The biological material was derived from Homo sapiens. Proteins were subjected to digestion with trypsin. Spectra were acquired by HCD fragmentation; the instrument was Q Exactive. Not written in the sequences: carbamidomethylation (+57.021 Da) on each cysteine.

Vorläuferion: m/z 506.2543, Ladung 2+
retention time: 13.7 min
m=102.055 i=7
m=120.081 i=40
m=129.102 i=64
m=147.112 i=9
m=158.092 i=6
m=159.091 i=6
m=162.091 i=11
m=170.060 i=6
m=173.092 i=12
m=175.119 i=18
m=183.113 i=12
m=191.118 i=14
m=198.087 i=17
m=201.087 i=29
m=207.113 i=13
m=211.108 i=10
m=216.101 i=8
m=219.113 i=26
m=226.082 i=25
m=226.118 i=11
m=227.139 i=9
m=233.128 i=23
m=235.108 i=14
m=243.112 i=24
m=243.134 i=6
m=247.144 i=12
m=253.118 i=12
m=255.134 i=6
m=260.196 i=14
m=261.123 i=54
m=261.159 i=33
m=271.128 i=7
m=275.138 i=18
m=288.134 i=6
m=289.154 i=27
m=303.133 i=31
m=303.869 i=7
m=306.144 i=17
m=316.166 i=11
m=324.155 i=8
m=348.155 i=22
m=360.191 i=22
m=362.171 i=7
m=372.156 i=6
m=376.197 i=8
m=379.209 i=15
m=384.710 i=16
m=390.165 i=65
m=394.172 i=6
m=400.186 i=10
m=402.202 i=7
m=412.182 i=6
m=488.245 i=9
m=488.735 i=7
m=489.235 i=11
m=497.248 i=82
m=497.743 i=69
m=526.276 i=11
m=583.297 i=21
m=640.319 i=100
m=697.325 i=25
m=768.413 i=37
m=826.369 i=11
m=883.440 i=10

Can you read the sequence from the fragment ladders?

Charge 2+ and m/z 506.2543 put the neutral mass of the precursor at 1010.494 Da.

From a start of water plus a proton (19.018), the y ions read from the C-terminal end:
y1 175.119: +156.101 = R
y3 379.209: +204.090 = a gap consistent with F + G
y4 526.276: +147.067 = F
y5 583.297: +57.021 = G
y6 640.319: +57.022 = G
y7 768.413: +128.094 = K
y8 883.440: +115.027 = D
From the last y ion to the intact peptide (MH+): 128.06 = Q

Sequence with mass gaps: QDKGGF<204.090>R.

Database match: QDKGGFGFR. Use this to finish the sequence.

GF accounts for the 204.090 gap (calc. 204.090).
The peptide's calculated mass is 1010.493 Da.

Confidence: almost certain
Peak identities:
| m/z | ion |
|---|---|
| 175.12 | y(1)+ +R |
| 379.21 | y(3)+ +GF |
| 526.28 | y(4)+ +F |
| 583.30 | y(5)+ +G |
| 640.32 | y(6)+ +G |
| 768.41 | y(7)+ +K |
| 384.71 | y(7)++ |
| 883.44 | y(8)+ +D |
| 158.09 | y(1)-NH3+ |
| 376.20 | y(7)-NH3++ |
| 226.08 | b(2)-H2O+ |
| 412.18 | b(4)-NH3+ |
| 235.11 | b(5)-NH3++ |
| 497.25 | p-H2O++ |
| 497.74 | p-NH3++ |
| 120.08 | imm. F |